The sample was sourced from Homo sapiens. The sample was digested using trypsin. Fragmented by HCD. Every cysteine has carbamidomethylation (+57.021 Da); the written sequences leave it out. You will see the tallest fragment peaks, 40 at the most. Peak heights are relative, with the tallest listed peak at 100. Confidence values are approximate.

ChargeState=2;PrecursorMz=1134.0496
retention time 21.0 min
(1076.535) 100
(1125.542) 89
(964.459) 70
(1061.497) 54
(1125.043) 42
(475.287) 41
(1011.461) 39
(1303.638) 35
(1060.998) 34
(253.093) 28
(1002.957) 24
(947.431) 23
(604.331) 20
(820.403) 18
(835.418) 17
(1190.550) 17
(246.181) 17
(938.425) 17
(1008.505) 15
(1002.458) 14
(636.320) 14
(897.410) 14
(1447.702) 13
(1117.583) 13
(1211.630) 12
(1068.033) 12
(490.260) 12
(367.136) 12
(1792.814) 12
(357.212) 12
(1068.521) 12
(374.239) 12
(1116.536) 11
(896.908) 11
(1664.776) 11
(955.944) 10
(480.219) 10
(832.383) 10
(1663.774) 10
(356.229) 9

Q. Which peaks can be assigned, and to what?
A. 246.18: y2 +VK, 374.24: y3 +Q, 475.29: y4 +T, 604.33: y5 +E, 820.40: y7 +SE, 1303.64: y12, 1076.54: y19^2, 253.09: b2 +DH, 367.14: b3 +N, 480.22: b4 +I, 636.32: b5 +R, 835.42: b7 +AQ, 964.46: b8 +E, 1190.55: b10 +PE, 1447.70: b13 +SGL, 1663.77: b15 +SE, 832.38: b15^2, 1792.81: b16 +E, 896.91: b16^2, 947.43: b17^2 +T, 1011.46: b18^2 +Q, 1061.00: b19^2 +V, 356.23: y3-H2O, 357.21: y3-NH3, 1068.03: y19-NH3^2, 938.43: b17-H2O^2, 1002.46: b18-H2O^2, 1002.96: b18-NH3^2, 1125.04: prec-H2O^2, 1125.54: prec-NH3^2, 897.41: b16^2 iso1, 1061.50: b19^2 iso1, 1664.78: b15 iso1

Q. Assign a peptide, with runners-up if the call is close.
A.
#1 DHNIRAQEPESGLSEETQVK (99%)